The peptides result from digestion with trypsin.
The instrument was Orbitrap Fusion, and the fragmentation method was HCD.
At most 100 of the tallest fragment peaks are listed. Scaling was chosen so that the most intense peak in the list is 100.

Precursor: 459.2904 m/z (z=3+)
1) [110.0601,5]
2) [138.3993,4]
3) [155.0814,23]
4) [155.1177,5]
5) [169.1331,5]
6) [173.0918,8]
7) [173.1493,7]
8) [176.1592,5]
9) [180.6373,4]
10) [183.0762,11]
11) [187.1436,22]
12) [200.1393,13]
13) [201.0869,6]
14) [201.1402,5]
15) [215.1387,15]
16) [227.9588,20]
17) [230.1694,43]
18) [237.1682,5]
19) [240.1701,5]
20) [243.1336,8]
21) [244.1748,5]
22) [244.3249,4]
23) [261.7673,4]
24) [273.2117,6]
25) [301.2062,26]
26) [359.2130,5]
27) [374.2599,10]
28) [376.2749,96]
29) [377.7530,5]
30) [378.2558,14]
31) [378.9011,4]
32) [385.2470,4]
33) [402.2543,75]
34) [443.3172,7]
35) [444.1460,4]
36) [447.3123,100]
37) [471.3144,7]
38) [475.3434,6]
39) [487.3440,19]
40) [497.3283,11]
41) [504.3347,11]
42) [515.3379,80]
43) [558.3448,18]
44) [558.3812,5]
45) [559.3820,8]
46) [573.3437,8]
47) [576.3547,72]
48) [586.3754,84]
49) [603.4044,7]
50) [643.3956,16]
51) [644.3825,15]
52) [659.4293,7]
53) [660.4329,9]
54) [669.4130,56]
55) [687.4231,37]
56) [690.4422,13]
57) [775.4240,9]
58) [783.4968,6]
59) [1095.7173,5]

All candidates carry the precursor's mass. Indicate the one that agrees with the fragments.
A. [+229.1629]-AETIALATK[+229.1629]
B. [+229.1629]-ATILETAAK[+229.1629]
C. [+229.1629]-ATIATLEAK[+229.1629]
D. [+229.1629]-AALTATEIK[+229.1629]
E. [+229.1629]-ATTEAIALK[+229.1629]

Choice C ([+229.1629]-ATIATLEAK[+229.1629]). Tally of matched b and y ions: 3 for A, 5 for B, 8 for C, 3 for D and 3 for E.

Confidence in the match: 99%
Annotation: 376.27 = y1; 447.31 = y2; 576.35 = y3; 301.21 = b1; 402.25 = b2; 515.34 = b3; 586.38 = b4; 687.42 = b5; 558.34 = y3-H2O; 497.33 = b3-H2O; 669.41 = b5-H2O; 273.21 = a1; 374.26 = a2; 487.34 = a3; 558.38 = a4; 659.43 = a5; 155.08 = internal AT-H2O; 173.09 = internal AT; 183.08 = internal EA-H2O; 187.14 = internal TI-CO; 201.09 = internal EA; 215.14 = internal TI; 243.13 = internal LE; 230.17 = tag ion